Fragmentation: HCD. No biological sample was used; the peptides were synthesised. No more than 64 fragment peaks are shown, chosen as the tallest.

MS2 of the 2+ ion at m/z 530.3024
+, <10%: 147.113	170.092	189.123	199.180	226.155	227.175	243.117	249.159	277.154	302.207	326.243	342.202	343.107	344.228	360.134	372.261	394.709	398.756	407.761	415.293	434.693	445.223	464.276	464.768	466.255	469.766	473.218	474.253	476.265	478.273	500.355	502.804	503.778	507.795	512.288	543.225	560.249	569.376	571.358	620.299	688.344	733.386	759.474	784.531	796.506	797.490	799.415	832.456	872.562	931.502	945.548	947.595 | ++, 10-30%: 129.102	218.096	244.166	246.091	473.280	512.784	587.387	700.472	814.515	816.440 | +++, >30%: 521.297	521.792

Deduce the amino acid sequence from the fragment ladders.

The uncharged mass of the precursor at m/z 530.3024 (2+) is 1058.590 Da.

Take water plus a proton (19.018) as the start and read the y series from the C-terminus:
y1 147.113: +128.095 = K
y2 244.166: +97.053 = P
y3 372.261: +128.095 = K
y4 500.355: +128.094 = K
y5 587.387: +87.032 = S
y6 700.472: +113.085 = L/I
y7 814.515: +114.043 = N
y8 945.548: +131.033 = M
Whole peptide (MH+) minus the last y ion: 114.05 = N

b fragments, read from the N-terminus, starting with one proton (1.007):
b2 246.091: +245.084 = possibly M + N
b3 360.134: +114.043 = N
b4 473.218: +113.084 = L/I
b5 560.249: +87.031 = S
b6 688.344: +128.095 = K
b7 816.440: +128.096 = K
Taking water and the last b ion from MH+ leaves 225.15 = possibly K + P

The matching peptide is NMNLSKKPK; 1058.591 Da is its calculated mass. The mass differences alone cannot distinguish L from I.

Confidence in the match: 0.99
Fragment assignments: 129.102 y1-H2O, 147.113 y1, 218.096 a2, 226.155 y2-H2O, 244.166 y2, 246.091 b2, 343.107 b3-NH3, 344.228 int(SKK), 360.134 b3, 372.261 y3, 398.756 y7-H2O^2+, 407.761 y7^2+, 445.223 a4, 464.276 y8-H2O^2+, 464.768 y8-NH3^2+, 473.218 b4, 473.280 y8^2+, 500.355 y4, 521.297 precursor-H2O^2+, 521.792 precursor-NH3^2+, 543.225 b5-NH3, 560.249 b5, 569.376 y5-H2O, 587.387 y5, 688.344 b6, 700.472 y6, 796.506 y7-H2O, 797.490 y7-NH3, 799.415 b7-NH3, 814.515 y7, 816.440 b7, 945.548 y8